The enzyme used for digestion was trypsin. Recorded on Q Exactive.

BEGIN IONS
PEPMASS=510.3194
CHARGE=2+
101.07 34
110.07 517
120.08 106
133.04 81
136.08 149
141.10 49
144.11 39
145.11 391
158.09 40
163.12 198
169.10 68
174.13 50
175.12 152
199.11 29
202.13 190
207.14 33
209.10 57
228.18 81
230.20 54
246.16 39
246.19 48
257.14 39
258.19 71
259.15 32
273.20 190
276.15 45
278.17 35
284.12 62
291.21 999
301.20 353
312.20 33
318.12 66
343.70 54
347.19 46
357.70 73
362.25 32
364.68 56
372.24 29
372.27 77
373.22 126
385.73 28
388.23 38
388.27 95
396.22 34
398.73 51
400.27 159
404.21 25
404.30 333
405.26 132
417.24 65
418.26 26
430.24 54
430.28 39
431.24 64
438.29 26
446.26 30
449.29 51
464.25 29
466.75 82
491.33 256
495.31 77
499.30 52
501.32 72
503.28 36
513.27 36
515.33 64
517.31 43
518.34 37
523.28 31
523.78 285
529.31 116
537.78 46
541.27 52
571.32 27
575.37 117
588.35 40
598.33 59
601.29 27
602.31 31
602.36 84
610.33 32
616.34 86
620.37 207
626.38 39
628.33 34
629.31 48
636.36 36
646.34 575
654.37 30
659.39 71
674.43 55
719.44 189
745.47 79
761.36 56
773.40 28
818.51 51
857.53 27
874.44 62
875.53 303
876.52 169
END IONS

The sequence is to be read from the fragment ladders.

Converting the precursor at m/z 510.3194 (2+) to neutral mass gives 1018.624 Da.

Beginning at water plus a proton (19.018), read the y ions from the C-terminus:
y1 291.21: +272.19 = K(+144.10)
y2 404.30: +113.09 = L/I
y3 491.33: +87.03 = S
y4 620.37: +129.04 = E
y5 719.44: +99.07 = V
y6 818.51: +99.07 = V
From the last y ion up to MH+: 201.12 = G with the terminal +144.10

Starting from a proton (1.007), the b series reads from the N-terminus:
b1 202.13: +201.12 = G with the terminal +144.10
b2 301.20: +99.07 = V
b3 400.27: +99.07 = V
b4 529.31: +129.04 = E
b5 616.34: +87.03 = S
MH+ - H2O - last b ion: 385.28 = possibly K(+144.10) + L/I

The peptide in the match is [+144.1021]-GVVESLK[+144.1021], at 1018.627 Da by calculation. Caveat: nothing in these steps tells L from I.

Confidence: confident, 99%
Peaks accounted for:
- 291.21: y1
- 145.11: intact tag
- 301.20: b2
- 404.30: y2
- 491.33: y3
- 620.37: y4
- 273.20: a2
- 202.13: b1
- 719.44: y5
- 400.27: b3
- 529.31: b4
- 616.34: b5
- 602.36: y4-H2O
- 372.27: a3
- 501.32: precursor-H2O^2
- 598.33: b5-H2O
- 818.51: y6
- 174.13: a1
- 588.35: a5